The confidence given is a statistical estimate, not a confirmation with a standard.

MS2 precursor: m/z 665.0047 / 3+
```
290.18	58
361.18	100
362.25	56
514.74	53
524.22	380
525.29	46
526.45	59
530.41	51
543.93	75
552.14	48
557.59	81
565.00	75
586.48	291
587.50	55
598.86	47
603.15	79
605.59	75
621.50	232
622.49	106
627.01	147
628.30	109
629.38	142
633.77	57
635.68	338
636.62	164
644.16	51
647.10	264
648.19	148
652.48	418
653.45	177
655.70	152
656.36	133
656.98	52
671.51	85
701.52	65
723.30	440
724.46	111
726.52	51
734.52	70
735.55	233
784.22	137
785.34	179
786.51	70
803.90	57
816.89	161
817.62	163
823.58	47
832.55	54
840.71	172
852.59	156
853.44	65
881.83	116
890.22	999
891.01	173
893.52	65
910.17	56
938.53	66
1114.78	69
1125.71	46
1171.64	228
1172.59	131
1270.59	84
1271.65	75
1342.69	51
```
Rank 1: TIVLVTHEYDVAQYADR [0.99]
PTMs: none | Elemental formula: C89H137N23O29 | Share of listed intensity explained: 59% | Bonds covered: 12 of 16 | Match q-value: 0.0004 | Residues the ladder does not order: T1-I2, T6-E8, Y9-D10
What each peak is: y2 (290.18); y3 (361.18); y4 (524.22); y5 (652.48); y6 (723.30); y12^2 (734.52); y13^2 (784.22); y14^2 (840.71); y15^2 (890.22); b5 (526.45); b8 (893.52); b10 (1171.64); b10^2 (586.48); b11 (1270.59); b11^2 (635.68); b12^2 (671.51); b13^2 (735.55); b14^2 (816.89); b15^2 (852.59); b16^2 (910.17); b11-H2O^2 (627.01); y4 13C (525.29); y5 13C (653.45); y6 13C (724.46); b10 13C (1172.59); b11 13C (1271.65)

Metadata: Sample conditions: run type: fraction series; organism: Methanosaeta and Candidatus Velamenicoccus archaeovorus (enrichment culture); material: cells; medium: methanogenic medium with limonene as carbon source; fraction: gel slice 01. The proteins were cleaved with trypsin. Peptides were fragmented with CID and the spectra were recorded on LTQ Orbitrap Velos. Expect fragment mass errors of up to 0.5 m/z.